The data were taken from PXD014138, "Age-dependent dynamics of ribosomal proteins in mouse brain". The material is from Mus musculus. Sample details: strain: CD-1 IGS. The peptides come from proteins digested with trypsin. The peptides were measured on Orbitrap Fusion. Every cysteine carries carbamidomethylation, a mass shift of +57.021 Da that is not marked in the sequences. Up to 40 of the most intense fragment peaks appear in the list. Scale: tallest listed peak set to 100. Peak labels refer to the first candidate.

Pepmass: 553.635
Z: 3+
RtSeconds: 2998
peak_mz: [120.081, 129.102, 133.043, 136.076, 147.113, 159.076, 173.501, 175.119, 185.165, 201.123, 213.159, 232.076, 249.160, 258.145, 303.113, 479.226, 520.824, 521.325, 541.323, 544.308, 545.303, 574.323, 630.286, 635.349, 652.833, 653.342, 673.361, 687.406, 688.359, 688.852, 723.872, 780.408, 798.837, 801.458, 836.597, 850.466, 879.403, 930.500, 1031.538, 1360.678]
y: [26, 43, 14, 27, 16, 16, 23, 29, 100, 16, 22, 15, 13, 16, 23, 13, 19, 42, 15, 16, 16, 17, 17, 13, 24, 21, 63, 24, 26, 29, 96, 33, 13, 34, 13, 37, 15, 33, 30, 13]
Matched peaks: 175.119 y(1) +R, 545.303 y(4) +EQL, 673.361 y(6) +GA, 801.458 y(7) +K, 930.500 y(8) +E, 1031.538 y(9) +T, 652.833 y(11)(2+) +CL, 688.359 y(12)(2+) +A, 723.872 y(13)(2+) +A, 780.408 y(14)(2+) +L, 213.159 b(2) +VL, 185.165 a(2), 232.076 internal AC, 258.145 internal EK, 303.113 internal AAC, 133.043 imm C(cam)
Ranked matches:
  VLAACLTEKGAEQLR (0.99)
Modifications: only the fixed ones; Elemental formula: C70H123N21O23S; Theoretical neutral mass: 1657.8821 Da; Explained intensity: 53%; Bond coverage: 10 of 14; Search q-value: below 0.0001; Measured neutral mass: 1657.883 Da; Stretches of unproven order: C5-L6, G10-A11, E12-L14